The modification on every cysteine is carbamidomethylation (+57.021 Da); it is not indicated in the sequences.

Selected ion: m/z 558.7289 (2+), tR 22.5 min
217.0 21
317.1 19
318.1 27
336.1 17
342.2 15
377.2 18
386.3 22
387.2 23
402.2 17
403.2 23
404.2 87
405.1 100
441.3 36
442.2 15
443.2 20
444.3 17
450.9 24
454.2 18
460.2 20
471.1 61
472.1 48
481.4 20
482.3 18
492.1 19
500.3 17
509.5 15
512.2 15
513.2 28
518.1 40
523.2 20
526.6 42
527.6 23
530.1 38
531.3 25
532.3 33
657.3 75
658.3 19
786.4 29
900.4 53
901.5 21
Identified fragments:
- y3, 441.3
- y5, 657.3
- y6, 786.4
- y7, 900.4
- y7^2+, 450.9
- b2, 217.0
- b4, 460.2
- b4-17, 443.2
- y7 M+1, 901.5
Sequences that fit:
1) TDNETDFM(ox)K - very strong, 99%
Formula: C45H69N11O20S | Calculated mass: 1115.4441 Da | Source protein: Uncharacterized protein (TCDM_10537, V5D2Y5) | Location: 132-140 | Measured neutral mass: 1115.443 Da | Order not fixed by the main ion series: T1-D2, T5-D6, F7-K9

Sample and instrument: The analysed material came from Trypanosoma cruzi Dm28c. Recorded for this sample: strain: Dm28c; treatment: pull-down bait TceIF4AIII. Digestion was done with trypsin. Measured on LTQ Orbitrap XL ETD. Low-resolution MS/MS; allow 0.5 m/z on fragment masses.